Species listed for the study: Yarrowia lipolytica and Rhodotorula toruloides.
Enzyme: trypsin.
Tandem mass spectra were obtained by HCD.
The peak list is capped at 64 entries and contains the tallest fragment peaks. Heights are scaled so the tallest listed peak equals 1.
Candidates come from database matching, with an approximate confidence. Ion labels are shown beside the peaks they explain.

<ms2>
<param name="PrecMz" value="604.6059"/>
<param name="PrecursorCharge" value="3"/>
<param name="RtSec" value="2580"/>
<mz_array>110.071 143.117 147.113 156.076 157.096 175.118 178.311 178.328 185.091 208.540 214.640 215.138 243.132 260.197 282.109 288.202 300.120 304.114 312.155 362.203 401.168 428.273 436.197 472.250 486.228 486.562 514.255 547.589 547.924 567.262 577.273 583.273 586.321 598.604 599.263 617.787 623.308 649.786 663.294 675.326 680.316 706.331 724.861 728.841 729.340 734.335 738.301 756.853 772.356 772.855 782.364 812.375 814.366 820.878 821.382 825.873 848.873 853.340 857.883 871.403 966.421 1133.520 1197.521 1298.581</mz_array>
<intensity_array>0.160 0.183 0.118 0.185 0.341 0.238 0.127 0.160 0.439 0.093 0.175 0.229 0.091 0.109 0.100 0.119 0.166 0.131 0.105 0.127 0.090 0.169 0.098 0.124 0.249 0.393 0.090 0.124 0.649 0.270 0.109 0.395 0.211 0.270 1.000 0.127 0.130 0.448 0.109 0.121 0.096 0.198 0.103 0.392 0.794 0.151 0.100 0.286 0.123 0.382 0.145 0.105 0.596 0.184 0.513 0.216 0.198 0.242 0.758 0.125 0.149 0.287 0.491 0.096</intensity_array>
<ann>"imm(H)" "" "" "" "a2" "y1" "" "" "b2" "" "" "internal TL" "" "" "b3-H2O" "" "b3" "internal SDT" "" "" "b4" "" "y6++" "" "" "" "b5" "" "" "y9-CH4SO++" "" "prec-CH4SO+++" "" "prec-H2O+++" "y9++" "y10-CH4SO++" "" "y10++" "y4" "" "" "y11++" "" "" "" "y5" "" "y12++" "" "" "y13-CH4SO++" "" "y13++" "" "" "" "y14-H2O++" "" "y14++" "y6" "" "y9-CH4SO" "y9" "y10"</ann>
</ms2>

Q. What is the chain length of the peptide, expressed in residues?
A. The peptide is 15 residues long.

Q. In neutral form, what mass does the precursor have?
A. 1810.796 Da [(m/z − 1.00728) × 3].

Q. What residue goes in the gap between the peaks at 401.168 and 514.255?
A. Gap 113.087: leucine or isoleucine (L/I), residue mass 113.084.

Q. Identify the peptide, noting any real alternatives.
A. PSDTLTPNDHAC(nem)LM(ox)R
Confidence in the match: 0.99

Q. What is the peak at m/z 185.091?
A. m/z 185.091 = b2; the first 2 residues (PS), charge 1+.